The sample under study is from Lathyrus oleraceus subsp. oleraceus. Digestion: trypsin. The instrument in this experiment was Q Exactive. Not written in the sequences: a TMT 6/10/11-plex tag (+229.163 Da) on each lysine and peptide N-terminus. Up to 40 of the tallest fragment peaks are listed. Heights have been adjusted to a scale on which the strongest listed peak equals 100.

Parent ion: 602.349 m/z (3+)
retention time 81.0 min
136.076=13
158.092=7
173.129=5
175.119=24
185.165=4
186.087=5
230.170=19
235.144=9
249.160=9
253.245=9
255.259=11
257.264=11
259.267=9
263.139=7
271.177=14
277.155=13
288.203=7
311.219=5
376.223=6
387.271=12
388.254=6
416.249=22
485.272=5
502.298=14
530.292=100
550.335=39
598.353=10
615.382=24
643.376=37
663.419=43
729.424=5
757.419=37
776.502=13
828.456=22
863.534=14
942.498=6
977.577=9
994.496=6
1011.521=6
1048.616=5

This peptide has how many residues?
The peptide is 13 residues long.

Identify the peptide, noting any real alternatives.
WNINANSLLYVIR - very high

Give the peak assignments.
136.076: imm(Y) | 158.092: y1-NH3 | 175.119: y1 | 186.087: int(NA) | 230.170: cleaved tag | 235.144: int(YV-CO) | 249.160: int(LY-CO) | 263.139: int(YV) | 271.177: y2-NH3 | 277.155: int(LY) | 288.203: y2 | 376.223: int(LYV) | 387.271: y3 | 388.254: a1 | 416.249: b1 | 502.298: a2 | 530.292: b2 | 550.335: y4 | 615.382: a3 | 643.376: b3 | 663.419: y5 | 729.424: a4 | 757.419: b4 | 776.502: y6 | 828.456: b5 | 863.534: y7 | 942.498: b6 | 977.577: y8 | 1011.521: b7-H2O | 1048.616: y9

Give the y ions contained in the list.
y1, y2, y3, y4, y5, y6, y7, y8 and y9.